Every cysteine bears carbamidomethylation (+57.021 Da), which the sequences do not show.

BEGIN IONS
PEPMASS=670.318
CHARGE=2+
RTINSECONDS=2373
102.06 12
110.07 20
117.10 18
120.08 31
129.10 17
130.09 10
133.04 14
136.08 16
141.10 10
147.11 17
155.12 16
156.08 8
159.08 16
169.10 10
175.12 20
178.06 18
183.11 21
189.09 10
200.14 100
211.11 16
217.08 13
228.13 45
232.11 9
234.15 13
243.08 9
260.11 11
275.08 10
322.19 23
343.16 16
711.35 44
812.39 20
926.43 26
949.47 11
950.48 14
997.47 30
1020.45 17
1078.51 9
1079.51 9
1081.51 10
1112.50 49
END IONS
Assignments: [(175.12, "y1 +R"), (322.19, "y2 +F"), (711.35, "y5 +PYE"), (812.39, "y6 +T"), (926.43, "y7 +N"), (997.47, "y8 +A"), (1112.50, "y9 +D"), (228.13, "b2 +NL"), (343.16, "b3 +D"), (211.11, "b2-NH3"), (200.14, "a2"), (102.06, "immonium E"), (120.08, "immonium F"), (136.08, "immonium Y")]
Best hit: NLDANTPYEFR
Conf.: 99%
PTMs: none
Formula: C59H86N16O20
Matched intensity: 57%
Observed mass: 1338.621 Da
Residues whose order the peaks leave open: N1-L2, P7-E9

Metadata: Proteolytic enzyme: trypsin. The method of fragmentation was HCD.